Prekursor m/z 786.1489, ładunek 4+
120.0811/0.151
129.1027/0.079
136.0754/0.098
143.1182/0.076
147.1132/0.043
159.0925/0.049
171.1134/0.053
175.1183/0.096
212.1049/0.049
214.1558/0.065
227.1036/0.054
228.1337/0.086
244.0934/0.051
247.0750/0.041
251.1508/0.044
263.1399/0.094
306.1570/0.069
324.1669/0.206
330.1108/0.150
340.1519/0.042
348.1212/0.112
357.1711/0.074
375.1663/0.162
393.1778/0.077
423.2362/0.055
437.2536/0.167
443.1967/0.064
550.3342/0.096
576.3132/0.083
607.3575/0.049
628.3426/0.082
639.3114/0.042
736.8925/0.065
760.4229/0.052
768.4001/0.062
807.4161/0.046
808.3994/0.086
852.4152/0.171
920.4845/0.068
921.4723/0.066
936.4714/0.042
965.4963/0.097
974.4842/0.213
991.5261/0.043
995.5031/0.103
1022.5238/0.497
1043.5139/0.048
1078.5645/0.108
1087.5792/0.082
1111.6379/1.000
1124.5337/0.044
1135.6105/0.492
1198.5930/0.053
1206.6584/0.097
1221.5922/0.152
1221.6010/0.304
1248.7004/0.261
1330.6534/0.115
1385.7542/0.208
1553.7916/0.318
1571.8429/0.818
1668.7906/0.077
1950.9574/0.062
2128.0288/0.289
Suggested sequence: unassigned
A peptide near this m/z would explain some peaks: VSHLLGINVTDFTR, 2+, precursor 786.43. Ions: 175.12 = y1, 324.17 = b3, 423.24 = y3, 437.25 = b4, 550.33 = b5, 607.36 = b6, 639.31 = y5, 852.42 = y7, 1022.52 = y9, 1135.61 = y10, 1248.70 = y11, 1385.75 = y12

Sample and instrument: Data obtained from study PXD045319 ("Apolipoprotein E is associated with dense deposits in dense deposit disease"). Sample organism: Homo sapiens. Conditions of this sample: material: laser-microdissected glomeruli (FFPE kidney biopsy). Digestion enzyme: trypsin.